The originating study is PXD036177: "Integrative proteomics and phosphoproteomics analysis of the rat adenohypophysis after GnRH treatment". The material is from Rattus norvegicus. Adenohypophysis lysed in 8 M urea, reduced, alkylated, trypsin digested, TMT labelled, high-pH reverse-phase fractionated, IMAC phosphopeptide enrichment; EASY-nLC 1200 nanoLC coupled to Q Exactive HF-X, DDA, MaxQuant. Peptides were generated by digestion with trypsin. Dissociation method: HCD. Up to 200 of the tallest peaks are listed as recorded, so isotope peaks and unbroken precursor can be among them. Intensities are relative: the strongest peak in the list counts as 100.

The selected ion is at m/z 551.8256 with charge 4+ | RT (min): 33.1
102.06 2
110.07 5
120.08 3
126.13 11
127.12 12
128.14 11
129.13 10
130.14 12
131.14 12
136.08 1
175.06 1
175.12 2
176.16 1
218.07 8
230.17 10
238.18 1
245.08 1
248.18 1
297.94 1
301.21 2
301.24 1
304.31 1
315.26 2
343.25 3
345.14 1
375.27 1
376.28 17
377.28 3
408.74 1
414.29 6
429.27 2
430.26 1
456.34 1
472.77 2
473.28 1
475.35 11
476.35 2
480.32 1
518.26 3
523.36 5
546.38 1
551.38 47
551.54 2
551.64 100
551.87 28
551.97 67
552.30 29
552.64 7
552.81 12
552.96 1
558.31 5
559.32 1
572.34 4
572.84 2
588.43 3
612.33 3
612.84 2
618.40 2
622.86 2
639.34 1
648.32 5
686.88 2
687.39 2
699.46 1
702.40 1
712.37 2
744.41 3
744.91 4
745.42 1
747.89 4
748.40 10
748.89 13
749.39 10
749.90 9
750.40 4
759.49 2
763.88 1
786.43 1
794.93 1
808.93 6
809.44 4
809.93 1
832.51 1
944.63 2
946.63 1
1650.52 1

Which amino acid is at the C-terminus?
K, lysine.

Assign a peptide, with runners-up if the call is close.
- [+229.1629]-AQELDK[+229.1629]TQDELVK[+229.1629] - 99%

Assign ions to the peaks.
ion	m/z
Imm-E	102.06
tag reporter	126.13
tag reporter	127.12
tag reporter	128.14
tag reporter	129.13
tag reporter	130.14
tag reporter	131.14
cleaved tag	230.17
y2++	238.18
b1	301.21
internal-TQD	345.14
y1	376.28
y1 isotope	377.28
b2	429.27
y2	475.35
y2 isotope	476.35
b3	558.31
b3 isotope	559.32
b6++	572.34
b6++ isotope	572.84
y3	588.43
b7++	622.86
b8++	686.88
b8++ isotope	687.39
y4-H2O	699.46
internal-DK[+229.1629]TQ	702.40
b9++	744.41
b9++ isotope	744.91
b9++ 2nd isotope	745.42
b5	786.43
b10++	808.93
b10++ isotope	809.44
y5	832.51

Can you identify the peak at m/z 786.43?
m/z 786.43 corresponds to b5, i.e. the first 5 residues (AQELD), charge 1+.